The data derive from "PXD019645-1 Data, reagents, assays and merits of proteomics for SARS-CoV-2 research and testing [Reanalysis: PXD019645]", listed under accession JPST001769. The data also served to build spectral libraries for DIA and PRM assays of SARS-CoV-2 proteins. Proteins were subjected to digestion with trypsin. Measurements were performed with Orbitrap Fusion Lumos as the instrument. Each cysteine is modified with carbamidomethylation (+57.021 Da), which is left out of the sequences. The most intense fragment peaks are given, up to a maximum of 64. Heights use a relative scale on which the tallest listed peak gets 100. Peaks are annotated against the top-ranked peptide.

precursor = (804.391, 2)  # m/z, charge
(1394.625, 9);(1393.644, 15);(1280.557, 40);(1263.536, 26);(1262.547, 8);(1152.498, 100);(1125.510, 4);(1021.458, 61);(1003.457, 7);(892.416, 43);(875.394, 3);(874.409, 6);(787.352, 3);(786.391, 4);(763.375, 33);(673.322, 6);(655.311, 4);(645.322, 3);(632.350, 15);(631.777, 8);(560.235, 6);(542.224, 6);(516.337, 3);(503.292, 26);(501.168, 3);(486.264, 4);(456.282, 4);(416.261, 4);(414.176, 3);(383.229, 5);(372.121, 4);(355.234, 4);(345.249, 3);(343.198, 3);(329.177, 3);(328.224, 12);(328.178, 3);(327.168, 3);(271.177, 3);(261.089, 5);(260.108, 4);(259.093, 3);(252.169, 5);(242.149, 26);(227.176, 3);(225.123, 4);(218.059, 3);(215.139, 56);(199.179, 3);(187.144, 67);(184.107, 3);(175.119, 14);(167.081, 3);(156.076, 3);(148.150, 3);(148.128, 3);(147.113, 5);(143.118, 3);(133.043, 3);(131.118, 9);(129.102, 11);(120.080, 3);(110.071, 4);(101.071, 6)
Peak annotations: y9+ at 1152.498, a2+ at 187.144, y8+ at 1021.458, b2+ at 215.139, y7+ at 892.416, y10+ at 1280.557, y6+ at 763.375, y4+ at 503.292, y10-NH3+ at 1263.536, internal LQ at 242.149, y11+ at 1393.644, y1+ at 175.119, b3+ at 328.224, y10-H2O+ at 1262.547, y10-H2O++ at 631.777, y8-H2O+ at 1003.457, imm Q at 101.071, y7-H2O+ at 874.409, internal ME at 261.089, b4+ at 456.282, y4-NH3+ at 486.264, internal QM at 260.108, internal LLQ at 355.234, y3+ at 416.261, y2-NH3+ at 271.177, internal LL-CO at 199.179, y7-NH3+ at 875.394, internal LL at 227.176, internal EE at 259.093
Leading candidate: TLLQMEEMESQIR 99%
Molecular formula: C66H114N18O24S2
Matched intensity: 79%
Backbone bonds with an ion: 9 of 12
Observed mass: 1606.767 Da